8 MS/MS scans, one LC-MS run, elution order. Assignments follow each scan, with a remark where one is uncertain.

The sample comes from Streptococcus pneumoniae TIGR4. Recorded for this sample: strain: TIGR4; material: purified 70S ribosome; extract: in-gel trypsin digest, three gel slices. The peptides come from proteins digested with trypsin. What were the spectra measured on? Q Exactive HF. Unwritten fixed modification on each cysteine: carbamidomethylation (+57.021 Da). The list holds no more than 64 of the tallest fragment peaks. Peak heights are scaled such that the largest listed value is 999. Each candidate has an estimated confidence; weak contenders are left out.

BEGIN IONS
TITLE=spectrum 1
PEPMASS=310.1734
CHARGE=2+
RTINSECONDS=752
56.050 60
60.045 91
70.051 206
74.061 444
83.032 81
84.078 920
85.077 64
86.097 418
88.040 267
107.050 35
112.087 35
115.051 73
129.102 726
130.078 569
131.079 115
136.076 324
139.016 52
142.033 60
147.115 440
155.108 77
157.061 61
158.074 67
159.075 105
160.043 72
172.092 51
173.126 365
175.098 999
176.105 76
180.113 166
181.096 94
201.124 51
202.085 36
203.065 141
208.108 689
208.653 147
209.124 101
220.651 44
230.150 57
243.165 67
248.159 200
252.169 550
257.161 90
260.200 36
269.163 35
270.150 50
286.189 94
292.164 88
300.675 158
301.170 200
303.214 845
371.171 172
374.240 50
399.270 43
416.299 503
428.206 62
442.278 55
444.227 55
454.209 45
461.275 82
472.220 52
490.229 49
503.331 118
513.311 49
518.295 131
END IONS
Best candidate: TGSGGLK (confidence 0.80)
Annotation: y1-H2O = 129.10, a1 = 74.06, y1 = 147.12, imm(L/I) = 86.10, precursor-H2O++ = 301.17, y6 = 518.30, b2 = 159.08, imm(S) = 60.05, y5 = 461.28, y2-NH3 = 243.17, y4 = 374.24, y2 = 260.20

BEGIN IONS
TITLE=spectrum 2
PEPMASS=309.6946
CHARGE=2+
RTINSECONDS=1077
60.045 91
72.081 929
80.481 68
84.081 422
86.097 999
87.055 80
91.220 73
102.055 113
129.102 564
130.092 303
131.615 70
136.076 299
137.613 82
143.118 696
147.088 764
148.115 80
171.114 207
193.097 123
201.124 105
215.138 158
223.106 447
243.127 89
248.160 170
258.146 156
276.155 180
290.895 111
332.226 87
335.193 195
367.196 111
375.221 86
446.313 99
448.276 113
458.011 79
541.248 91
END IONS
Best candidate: no confident match

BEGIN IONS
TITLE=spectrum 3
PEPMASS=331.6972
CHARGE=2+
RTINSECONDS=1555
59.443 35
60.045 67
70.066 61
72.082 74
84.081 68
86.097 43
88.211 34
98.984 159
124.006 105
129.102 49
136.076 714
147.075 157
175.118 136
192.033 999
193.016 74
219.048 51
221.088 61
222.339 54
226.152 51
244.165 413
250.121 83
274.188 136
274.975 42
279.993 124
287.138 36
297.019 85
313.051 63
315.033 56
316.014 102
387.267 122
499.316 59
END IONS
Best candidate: no peptide assigned

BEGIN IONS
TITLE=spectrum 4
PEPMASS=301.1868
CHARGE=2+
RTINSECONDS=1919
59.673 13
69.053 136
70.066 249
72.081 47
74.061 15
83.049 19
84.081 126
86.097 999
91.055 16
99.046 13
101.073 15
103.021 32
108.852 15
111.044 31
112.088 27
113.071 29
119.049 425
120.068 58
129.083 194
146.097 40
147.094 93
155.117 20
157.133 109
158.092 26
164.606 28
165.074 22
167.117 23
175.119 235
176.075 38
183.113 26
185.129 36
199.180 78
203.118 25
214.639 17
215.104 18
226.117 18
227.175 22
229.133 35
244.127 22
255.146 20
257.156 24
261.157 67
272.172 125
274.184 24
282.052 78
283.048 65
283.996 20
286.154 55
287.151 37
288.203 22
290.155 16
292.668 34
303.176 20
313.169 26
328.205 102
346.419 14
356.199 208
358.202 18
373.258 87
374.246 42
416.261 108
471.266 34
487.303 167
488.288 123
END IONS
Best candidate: no reliable match

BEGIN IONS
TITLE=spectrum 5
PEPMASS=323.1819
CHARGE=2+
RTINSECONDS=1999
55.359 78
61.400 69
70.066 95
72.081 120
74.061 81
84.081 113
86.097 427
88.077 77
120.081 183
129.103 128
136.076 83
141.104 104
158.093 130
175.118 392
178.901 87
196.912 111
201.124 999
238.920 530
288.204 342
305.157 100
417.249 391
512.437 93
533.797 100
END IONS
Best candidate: unidentified

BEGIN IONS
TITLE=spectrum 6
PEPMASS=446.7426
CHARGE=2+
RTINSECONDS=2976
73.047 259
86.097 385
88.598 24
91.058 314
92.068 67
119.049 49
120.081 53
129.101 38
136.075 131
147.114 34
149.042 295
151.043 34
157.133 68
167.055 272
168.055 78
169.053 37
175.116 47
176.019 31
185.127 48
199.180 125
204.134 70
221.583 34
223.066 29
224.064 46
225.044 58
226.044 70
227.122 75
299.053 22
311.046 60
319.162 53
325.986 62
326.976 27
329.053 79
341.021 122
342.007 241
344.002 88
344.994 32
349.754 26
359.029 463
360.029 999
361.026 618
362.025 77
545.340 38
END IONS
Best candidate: not identified

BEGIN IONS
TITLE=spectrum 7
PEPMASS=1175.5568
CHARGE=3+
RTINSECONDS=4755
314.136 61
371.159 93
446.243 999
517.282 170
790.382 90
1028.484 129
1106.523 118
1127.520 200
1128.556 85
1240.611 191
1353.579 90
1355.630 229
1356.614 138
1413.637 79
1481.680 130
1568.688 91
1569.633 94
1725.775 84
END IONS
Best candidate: no reliable match

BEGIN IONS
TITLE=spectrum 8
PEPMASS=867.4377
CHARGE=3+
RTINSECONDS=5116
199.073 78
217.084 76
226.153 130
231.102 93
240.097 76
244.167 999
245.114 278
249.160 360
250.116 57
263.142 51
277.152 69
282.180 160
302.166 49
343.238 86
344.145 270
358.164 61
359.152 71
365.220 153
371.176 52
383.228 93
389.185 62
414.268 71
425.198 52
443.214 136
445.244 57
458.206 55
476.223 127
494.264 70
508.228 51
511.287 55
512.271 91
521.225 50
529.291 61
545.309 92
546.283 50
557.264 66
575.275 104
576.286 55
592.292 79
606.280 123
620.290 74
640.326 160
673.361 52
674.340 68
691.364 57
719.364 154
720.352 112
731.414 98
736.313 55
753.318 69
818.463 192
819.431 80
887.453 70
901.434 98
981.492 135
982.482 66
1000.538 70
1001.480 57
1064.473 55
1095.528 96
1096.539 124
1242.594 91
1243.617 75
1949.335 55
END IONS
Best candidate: unidentified